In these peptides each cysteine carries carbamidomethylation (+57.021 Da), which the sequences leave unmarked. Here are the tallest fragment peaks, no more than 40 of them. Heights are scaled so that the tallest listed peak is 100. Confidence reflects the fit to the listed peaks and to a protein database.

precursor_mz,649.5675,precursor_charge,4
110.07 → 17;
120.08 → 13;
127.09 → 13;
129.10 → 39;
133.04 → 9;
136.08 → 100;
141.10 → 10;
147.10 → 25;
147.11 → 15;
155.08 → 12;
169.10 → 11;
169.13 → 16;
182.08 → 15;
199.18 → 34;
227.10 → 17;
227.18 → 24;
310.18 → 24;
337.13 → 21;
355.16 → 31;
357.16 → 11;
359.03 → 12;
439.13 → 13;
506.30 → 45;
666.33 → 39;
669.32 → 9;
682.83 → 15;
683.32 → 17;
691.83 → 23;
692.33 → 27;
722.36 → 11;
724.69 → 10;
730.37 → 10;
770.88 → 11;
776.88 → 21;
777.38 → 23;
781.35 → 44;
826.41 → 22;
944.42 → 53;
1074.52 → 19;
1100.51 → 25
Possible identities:
* KKPEQPAEGDASGSIGVYDCPVYK [90%]
PTMs: only the fixed ones
Formula: C113H175N29O39S
Mass error: +3.3 ppm
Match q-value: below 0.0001
Order not shown by the fragments: P3-S14, P21-V22
Fragment ions: 129.10 [b(2) 2+], 133.04 [immonium C(cam)], 136.08 [immonium Y], 141.10 [PA-CO internal], 147.11 [y(1)], 169.10 [PA internal], 227.10 [PE internal], 310.18 [y(2)], 355.16 [PEQ internal], 357.16 [CPV internal], 439.13 [YDC internal], 506.30 [y(4)], 666.33 [y(5)], 682.83 [b(14)-H2O 2+], 683.32 [b(14)-NH3 2+], 691.83 [b(14) 2+], 692.33 [b(14) 2+ isotope], 776.88 [b(16) 2+], 777.38 [b(16) 2+ isotope], 781.35 [y(6)], 944.42 [y(7)], 1100.51 [y(9)]

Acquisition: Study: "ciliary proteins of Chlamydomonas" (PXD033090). Sample organism: Chlamydomonas reinhardtii. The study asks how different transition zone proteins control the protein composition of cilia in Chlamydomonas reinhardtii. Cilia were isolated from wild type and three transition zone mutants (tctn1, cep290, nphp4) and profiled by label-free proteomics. The sample: strain: 21gr (CC-1690, mt+); genotype: wild type; material: cilia. enzyme=trypsin. Peptides were fragmented with HCD and the spectra were recorded on Q Exactive HF.